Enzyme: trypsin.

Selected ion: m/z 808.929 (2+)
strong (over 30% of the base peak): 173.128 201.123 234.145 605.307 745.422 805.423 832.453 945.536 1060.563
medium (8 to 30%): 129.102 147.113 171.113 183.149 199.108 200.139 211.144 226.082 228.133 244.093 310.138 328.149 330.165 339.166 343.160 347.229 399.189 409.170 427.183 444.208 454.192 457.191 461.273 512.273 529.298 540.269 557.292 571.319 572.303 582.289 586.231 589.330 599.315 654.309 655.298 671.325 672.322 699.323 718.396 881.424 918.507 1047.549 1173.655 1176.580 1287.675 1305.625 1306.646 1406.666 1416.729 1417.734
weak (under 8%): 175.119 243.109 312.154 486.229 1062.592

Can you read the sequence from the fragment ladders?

The neutral mass calculated from the precursor m/z 808.929 and charge 2+ is 1615.843 Da.

y series, read from the C-terminus, starting from water plus a proton (19.018):
y1 147.113: +128.095 = K
y2 234.145: +87.032 = S
y3 347.229: +113.084 = L/I
y4 461.273: +114.044 = N
y5 589.330: +128.057 = Q
y? 745.422: +156.092 = possibly R, or G + V
y? 832.453: +87.031 = S
y? 945.536: +113.083 = L/I
y? 1060.563: +115.027 = D
y? 1173.655: +113.092 = L/I
y? 1416.729: +243.074 = possibly D + Q, or E + N
Mass difference, last y ion to MH+: 200.12 = possibly L/I + S, or T + V

The b ladder begins at 1.007 (a proton) and is read from the N-terminus:
b2 201.123: +200.116 = possibly L/I + S, or T + V
b3 330.165: +129.042 = E
b4 444.208: +114.043 = N
b5 557.292: +113.084 = L/I
b6 672.322: +115.030 = D

From these steps alone: {200.116}ENLDLS{156.092}QNLSK. Mass does not tell L from I, so L stands for either.

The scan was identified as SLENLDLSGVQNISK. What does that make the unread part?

200.116: SL, 200.116 by calculation
156.092: GV, 156.090 by calculation
Peptide mass: 1615.842 Da (calculated).

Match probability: 99%
Peak identities:
129.102,y1-H2O
147.113,y1
173.128,a2
200.139,int. NL-CO
201.123,b2
226.082,int. EN-H2O
228.133,int. NL
234.145,y2
243.109,int. QN
244.093,int. EN
312.154,b3-H2O
330.165,b3
343.160,int. NLD
347.229,y3
427.183,b4-NH3
444.208,b4
461.273,y4
529.298,a5
540.269,b5-NH3
557.292,b5
571.319,y5-H2O
572.303,y5-NH3
589.330,y5
654.309,b6-H2O
655.298,b6-NH3
672.322,b6
745.422,y7
832.453,y8
945.536,y9
1060.563,y10
1173.655,y11
1416.729,y13
1417.734,y13 isotope
Further peaks fit a co-eluting peptide: IPTEEELSIPTTMR (2+, m/z 808.91): y1 175.119, b2 211.144, y5 605.307, b6 699.323, y6 718.396, y7 805.423, y8 918.507, y9 1047.549